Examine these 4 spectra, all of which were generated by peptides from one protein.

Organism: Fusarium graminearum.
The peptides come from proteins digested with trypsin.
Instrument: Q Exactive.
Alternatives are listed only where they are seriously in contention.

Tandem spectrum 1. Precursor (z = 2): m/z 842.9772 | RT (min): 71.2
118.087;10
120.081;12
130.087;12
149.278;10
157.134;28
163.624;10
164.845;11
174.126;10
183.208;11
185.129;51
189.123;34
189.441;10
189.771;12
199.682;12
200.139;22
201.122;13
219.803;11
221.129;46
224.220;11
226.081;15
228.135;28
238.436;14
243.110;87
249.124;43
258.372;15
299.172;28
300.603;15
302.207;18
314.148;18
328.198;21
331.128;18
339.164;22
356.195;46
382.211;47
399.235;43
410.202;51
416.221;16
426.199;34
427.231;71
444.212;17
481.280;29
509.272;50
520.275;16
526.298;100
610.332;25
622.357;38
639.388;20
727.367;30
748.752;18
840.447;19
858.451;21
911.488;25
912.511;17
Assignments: 118.087 -> y_1 +V | 189.123 -> y_2 +A | 302.207 -> y_3 +L | 243.110 -> b_3 +GAN | 356.195 -> b_4 +L | 427.231 -> b_5 +A | 526.298 -> b_6 +V | 639.388 -> b_7 +I | 226.081 -> b_3-NH3 | 339.164 -> b_4-NH3 | 410.202 -> b_5-NH3 | 509.272 -> b_6-NH3 | 622.357 -> b_7-NH3 | 328.198 -> a_4 | 399.235 -> a_5 | 299.172 -> int. ANL | 331.128 -> int. NES | 444.212 -> int. SLNE
Match: GANLAVITSLNESILAV (confidence 99%)

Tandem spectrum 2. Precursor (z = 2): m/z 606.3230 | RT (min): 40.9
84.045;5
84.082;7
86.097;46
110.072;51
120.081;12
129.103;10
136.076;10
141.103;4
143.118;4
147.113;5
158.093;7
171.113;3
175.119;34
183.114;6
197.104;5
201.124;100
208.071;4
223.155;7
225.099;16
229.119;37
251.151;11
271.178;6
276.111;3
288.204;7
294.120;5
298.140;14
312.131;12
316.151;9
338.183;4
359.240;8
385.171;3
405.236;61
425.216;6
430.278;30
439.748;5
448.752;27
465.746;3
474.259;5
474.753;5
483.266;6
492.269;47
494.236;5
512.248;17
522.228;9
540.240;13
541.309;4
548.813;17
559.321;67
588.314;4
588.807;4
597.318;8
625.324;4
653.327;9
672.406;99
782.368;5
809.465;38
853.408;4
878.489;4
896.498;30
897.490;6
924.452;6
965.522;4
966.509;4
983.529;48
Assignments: 175.119 -> y_1 +R | 288.204 -> y_2 +L | 359.240 -> y_3 +A | 430.278 -> y_4 +A | 559.321 -> y_5 +E | 672.406 -> y_6 +L | 809.465 -> y_7 +H | 405.236 -> y_7^2 | 896.498 -> y_8 +S | 448.752 -> y_8^2 | 983.529 -> y_9 +S | 492.269 -> y_9^2 | 548.813 -> y_10^2 +L | 229.119 -> b_2 +DL | 316.151 -> b_3 +S | 540.240 -> b_5 +SH | 653.327 -> b_6 +L | 782.368 -> b_7 +E | 853.408 -> b_8 +A | 924.452 -> b_9 +A | 158.093 -> y_1-NH3 | 271.178 -> y_2-NH3 | 541.309 -> y_5-H2O | 878.489 -> y_8-H2O | 439.748 -> y_8-H2O^2 | 965.522 -> y_9-H2O | 966.509 -> y_9-NH3 | 483.266 -> y_9-H2O^2 | 298.140 -> b_3-H2O | 385.171 -> b_4-H2O | 522.228 -> b_5-H2O | 201.124 -> a_2 | 512.248 -> a_5 | 597.318 -> p-H2O^2 | 197.104 -> int. SH-CO | 223.155 -> int. HL-CO | 225.099 -> int. SH | 251.151 -> int. HL | 294.120 -> int. SSH-H2O | 312.131 -> int. SSH | 338.183 -> int. SHL | 425.216 -> int. LSSH | 84.045 -> E-H2O immonium | 86.097 -> L/I immonium | 110.072 -> H immonium
Match: DLSSHLEAALR (confidence 99%)

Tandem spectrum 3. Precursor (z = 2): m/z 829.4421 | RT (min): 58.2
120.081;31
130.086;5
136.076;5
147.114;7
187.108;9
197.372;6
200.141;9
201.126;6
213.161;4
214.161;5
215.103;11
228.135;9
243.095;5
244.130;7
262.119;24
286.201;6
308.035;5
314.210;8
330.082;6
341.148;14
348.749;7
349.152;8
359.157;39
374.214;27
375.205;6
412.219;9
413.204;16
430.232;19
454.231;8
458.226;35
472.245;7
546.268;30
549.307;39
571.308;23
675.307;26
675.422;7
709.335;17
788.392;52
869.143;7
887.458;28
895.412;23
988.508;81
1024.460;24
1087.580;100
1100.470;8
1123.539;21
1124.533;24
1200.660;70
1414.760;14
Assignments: 374.214 -> y_3 +QAR | 546.268 -> y_5 +GD | 675.307 -> y_6 +E | 788.392 -> y_7 +I | 887.458 -> y_8 +V | 988.508 -> y_9 +T | 1087.580 -> y_10 +V | 1200.660 -> y_11 +I | 1414.760 -> y_13 +DV | 244.130 -> b_3 +SGV | 359.157 -> b_4 +D | 458.226 -> b_5 +V | 571.308 -> b_6 +I | 341.148 -> b_4-H2O | 430.232 -> a_5 | 187.108 -> int. VD-CO | 201.126 -> int. VT | 213.161 -> int. VI | 215.103 -> int. VD | 314.210 -> int. IVT
Match: SGVDVIVTVIEGDQAR (confidence 99%)
Probably co-isolated: ASFNLVEWC(cam)PTGFK, charge 2, m/z 828.40; its peaks: 147.114 -> y_1 | 549.307 -> y_5 | 709.335 -> y_6 | 895.412 -> y_7 | 1024.460 -> y_8

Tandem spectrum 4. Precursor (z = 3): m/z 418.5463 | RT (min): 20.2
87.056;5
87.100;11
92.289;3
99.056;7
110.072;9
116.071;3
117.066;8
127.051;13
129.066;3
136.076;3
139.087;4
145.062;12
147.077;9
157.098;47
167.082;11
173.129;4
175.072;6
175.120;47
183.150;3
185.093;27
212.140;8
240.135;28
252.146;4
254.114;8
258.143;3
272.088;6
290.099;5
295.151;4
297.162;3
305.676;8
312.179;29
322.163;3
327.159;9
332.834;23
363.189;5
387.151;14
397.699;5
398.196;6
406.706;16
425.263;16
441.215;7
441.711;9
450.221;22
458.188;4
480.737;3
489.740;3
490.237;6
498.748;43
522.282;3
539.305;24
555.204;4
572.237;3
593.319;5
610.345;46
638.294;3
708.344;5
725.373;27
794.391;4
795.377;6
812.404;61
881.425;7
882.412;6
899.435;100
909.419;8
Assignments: 175.120 -> y_1 +R | 312.179 -> y_2 +H | 425.263 -> y_3 +L | 539.305 -> y_4 +N | 610.345 -> y_5 +A | 305.676 -> y_5^2 | 725.373 -> y_6 +D | 363.189 -> y_6^2 | 812.404 -> y_7 +S | 406.706 -> y_7^2 | 899.435 -> y_8 +S | 450.221 -> y_8^2 | 498.748 -> y_9^2 +P | 332.834 -> y_9^3 | 145.062 -> b_2 +GS | 258.143 -> b_3 +L | 295.151 -> y_2-NH3 | 522.282 -> y_4-NH3 | 593.319 -> y_5-NH3 | 297.162 -> y_5-NH3^2 | 708.344 -> y_6-NH3 | 794.391 -> y_7-H2O | 795.377 -> y_7-NH3 | 397.699 -> y_7-H2O^2 | 398.196 -> y_7-NH3^2 | 881.425 -> y_8-H2O | 882.412 -> y_8-NH3 | 441.215 -> y_8-H2O^2 | 441.711 -> y_8-NH3^2 | 489.740 -> y_9-H2O^2 | 490.237 -> y_9-NH3^2 | 127.051 -> b_2-H2O | 240.135 -> b_3-H2O | 117.066 -> a_2 | 147.077 -> int. SS-CO | 157.098 -> int. PS-CO | 167.082 -> int. PS-H2O | 175.072 -> int. SS | 185.093 -> int. PS | 272.088 -> int. SSD-H2O | 290.099 -> int. SSD | 387.151 -> int. PSSD | 458.188 -> int. PSSDA | 572.237 -> int. PSSDAN | 87.056 -> N immonium | 110.072 -> H immonium
Match: GSLPSSDANLHR (confidence 99%)

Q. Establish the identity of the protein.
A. Exoribonuclease phosphorolytic domain-containing protein (FUG_LOCUS72758, A0A2H3GBY6, Gibberella zeae).

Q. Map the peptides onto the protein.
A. DLSSHLEAALR (117-127), SGVDVIVTVIEGDQAR (138-153), GSLPSSDANLHR (244-255), GANLAVITSLNESILAV (267-283).

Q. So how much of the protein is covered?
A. Together they cover 56 out of 283 residues (20%).